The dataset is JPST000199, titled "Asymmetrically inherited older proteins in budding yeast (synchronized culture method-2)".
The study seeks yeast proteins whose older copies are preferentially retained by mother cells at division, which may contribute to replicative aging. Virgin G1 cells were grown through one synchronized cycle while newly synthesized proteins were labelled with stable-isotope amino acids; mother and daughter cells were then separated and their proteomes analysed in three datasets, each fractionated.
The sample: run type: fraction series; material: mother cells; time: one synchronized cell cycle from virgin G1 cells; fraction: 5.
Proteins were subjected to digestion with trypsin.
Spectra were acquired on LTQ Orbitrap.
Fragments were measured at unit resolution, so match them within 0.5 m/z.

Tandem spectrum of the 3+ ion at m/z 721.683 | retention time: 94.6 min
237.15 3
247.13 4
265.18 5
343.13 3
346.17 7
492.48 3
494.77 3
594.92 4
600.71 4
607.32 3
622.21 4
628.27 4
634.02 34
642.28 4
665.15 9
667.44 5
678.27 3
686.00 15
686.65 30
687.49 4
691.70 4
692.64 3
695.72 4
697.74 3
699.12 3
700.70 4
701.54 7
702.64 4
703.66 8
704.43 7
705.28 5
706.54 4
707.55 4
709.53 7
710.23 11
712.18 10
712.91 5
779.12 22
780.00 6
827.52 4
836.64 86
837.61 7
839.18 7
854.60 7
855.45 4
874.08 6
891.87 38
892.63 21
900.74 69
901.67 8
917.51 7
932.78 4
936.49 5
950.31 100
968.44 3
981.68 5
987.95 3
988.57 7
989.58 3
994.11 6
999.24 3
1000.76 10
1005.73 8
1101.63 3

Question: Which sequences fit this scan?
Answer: YTVQDIDNIIASTSSHENR (confidence 0.99)

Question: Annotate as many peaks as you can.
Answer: 237.15 is a2, 265.18 is b2, 346.17 is b3-H2O, 494.77 is y9++, 607.32 is b5, 634.02 is y17+++, 642.28 is y5, 665.15 is y12++, 712.18 is y6-NH3, 779.12 is y14++, 836.64 is y15++, 891.87 is y16-H2O++ or y16-NH3++, 900.74 is y16++, 917.51 is y8, 950.31 is y17++, 988.57 is y9, 989.58 is y9 isotope, 1000.76 is y18++, 1101.63 is y10

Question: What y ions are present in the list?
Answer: y5, y8, y9, y10, y12, y14, y15, y16, y17 and y18.

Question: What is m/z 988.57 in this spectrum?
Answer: That peak, m/z 988.57, is y9: the last 9 residues (ASTSSHENR), charge 1+.

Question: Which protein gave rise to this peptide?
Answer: Transcriptional protein SWT1 (SWT1, Q12104), residues 44 to 62.